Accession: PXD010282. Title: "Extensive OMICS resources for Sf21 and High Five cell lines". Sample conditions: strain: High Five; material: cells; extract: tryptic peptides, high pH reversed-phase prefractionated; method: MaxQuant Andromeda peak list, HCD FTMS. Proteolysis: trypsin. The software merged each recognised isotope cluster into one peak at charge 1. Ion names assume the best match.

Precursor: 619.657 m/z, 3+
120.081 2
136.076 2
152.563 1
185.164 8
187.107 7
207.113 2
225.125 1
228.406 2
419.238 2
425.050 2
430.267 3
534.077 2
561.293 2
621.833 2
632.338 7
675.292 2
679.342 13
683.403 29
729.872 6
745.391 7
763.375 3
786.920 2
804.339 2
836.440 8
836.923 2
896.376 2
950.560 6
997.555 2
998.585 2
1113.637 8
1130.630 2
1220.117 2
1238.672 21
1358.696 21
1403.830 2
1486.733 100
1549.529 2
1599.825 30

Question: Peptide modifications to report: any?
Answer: No modifications to list.

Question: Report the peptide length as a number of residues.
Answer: Residues: 16.

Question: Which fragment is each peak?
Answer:
| m/z | ion |
|---|---|
| 187.107 | y2 |
| 683.403 | b5 |
| 419.238 | b7++ |
| 950.560 | b8 |
| 1113.637 | b9 |
| 621.833 | b10++ |
| 679.342 | b11++ |
| 1486.733 | b12 |
| 1599.825 | b13 |
| 136.076 | imm Y |

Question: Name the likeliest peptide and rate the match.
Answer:
1. RLYLHPGLYEDELAAP: secure

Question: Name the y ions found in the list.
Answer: y2.

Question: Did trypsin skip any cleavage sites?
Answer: Cleavage did not occur after R1; the total is 1.

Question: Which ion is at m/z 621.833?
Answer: The peak at m/z 621.833 is the ion b10++, which here means the first 10 residues (RLYLHPGLYE), charge 2+.

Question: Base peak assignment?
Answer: m/z 1486.733 is assigned as b12, that is, the first 12 residues (RLYLHPGLYEDE), charge 1+.